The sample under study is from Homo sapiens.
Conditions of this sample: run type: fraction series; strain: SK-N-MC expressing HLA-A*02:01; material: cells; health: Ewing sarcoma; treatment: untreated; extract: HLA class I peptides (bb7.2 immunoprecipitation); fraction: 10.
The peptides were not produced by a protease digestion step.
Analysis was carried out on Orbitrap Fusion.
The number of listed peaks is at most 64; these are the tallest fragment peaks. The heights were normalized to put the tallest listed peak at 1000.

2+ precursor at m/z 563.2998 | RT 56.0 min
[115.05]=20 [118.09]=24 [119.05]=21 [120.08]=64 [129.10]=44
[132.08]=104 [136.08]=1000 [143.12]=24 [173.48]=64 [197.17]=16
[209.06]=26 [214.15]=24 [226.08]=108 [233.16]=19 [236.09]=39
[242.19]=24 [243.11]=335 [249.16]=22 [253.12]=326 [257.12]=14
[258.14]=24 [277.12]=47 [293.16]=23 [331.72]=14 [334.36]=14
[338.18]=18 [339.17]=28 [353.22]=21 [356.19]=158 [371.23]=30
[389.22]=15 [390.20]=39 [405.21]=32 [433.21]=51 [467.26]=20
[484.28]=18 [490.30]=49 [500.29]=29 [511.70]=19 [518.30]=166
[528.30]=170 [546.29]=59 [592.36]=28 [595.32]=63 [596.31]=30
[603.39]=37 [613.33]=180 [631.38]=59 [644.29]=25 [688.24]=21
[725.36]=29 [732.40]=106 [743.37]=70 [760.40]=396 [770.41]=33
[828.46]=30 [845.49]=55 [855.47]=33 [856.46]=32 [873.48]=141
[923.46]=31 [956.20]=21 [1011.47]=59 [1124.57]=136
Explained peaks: 253.12 (y2 +YA), 770.41 (y6), 243.11 (b2 +NQ), 356.19 (b3 +I), 613.33 (b5 +KE), 760.40 (b6 +F), 873.48 (b7 +I), 226.08 (b2-NH3), 338.18 (b3-H2O), 339.17 (b3-NH3), 467.26 (b4-NH3), 595.32 (b5-H2O), 596.31 (b5-NH3), 743.37 (b6-NH3), 855.47 (b7-H2O), 856.46 (b7-NH3), 732.40 (a6), 845.49 (a7), 242.19 (int IK), 258.14 (int KE), 277.12 (int EF), 353.22 (int IKE-H2O), 371.23 (int IKE), 390.20 (int EFI), 405.21 (int KEF), 518.30 (int IKEF), 120.08 (imm F), 136.08 (imm Y)
Candidate: NQIKEFIYA 0.99
Error: -1.4 ppm | Intensity explained: 72% | Cleavages seen: 5 of 8 | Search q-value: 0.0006 | From protein: Exocyst complex component 6B (EXOC6B, Q9Y2D4) | Location: 499-507 | Protein's organism: Homo sapiens | Measured neutral mass: 1124.585 Da | Order taken from the database: N1-Q2, K4-E5, Y8-A9